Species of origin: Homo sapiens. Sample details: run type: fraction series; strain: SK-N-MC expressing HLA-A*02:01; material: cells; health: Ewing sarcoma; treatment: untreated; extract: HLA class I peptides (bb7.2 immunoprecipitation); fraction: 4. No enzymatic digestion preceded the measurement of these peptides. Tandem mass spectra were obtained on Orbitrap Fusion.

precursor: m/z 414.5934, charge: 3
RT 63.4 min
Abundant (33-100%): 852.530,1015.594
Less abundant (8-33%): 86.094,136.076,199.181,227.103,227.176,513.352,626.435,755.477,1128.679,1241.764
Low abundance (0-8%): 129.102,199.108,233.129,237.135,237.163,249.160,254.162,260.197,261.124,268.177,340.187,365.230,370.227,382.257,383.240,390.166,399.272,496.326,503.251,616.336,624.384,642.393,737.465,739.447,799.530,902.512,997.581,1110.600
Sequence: ILYPEIPRKL
Est. probability: 99%
Modified residues: none | Formula: C60H100N14O14 | Calculated monoisotopic mass: 1240.7543 Da | Matched intensity: 89% | Bonds covered: 7 of 9 | Protein match: Bifunctional polynucleotide phosphatase/kinase (PNKP, Q96T60) | Taxon: Homo sapiens | Residues whose order the peaks leave open: P7-R8, K9-L10
Explained peaks: {"136.08": "immonium Y", "199.11": "int. PE-CO", "199.18": "a2", "227.10": "int. PE", "227.18": "b2", "233.13": "int. YP-CO", "254.16": "int. PR", "260.20": "y2", "261.12": "int. YP", "340.19": "int. PEI", "382.26": "int. PRK", "390.17": "int. YPE", "399.27": "y3-NH3", "496.33": "y4-NH3", "503.25": "int. LYPE", "513.35": "y4", "616.34": "b5", "626.44": "y5", "737.47": "y6-H2O", "755.48": "y6", "852.53": "y7", "997.58": "y8-H2O", "1015.59": "y8", "1128.68": "y9", "1241.76": "prec"}